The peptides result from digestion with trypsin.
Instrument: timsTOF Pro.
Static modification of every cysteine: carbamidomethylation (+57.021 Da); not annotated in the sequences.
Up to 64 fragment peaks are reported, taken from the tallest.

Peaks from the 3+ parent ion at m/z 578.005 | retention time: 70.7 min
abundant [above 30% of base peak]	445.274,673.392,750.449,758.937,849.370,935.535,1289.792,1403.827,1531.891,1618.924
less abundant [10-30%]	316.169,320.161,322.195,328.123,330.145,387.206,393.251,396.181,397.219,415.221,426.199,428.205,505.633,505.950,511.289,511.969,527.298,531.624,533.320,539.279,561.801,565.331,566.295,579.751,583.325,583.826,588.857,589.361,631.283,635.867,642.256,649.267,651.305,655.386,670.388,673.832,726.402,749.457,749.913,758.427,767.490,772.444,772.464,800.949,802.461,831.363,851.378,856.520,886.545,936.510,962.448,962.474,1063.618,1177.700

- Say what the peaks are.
  1618.92 [y15], 1531.89 [y14], 1403.83 [y13], 1289.79 [y12], 935.54 [y9], 565.33 [y5], 800.95 [y15-H2O^2], 320.16 [TAF internal], 1063.62 [y10], 393.25 [y3], 415.22 [EALT internal], 670.39 [b13^2], 588.86 [y11^2], 749.46 [y7], 330.15 [SQN internal], 426.20 [b4-NH3], 539.28 [b5-NH3]

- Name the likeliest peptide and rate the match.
  LSQNLLKGEALTAFVK - 0.99

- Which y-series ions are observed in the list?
  y3, y5, y7, y9, y10, y11, y12, y13, y14 and y15.

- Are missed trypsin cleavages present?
  1: after K7.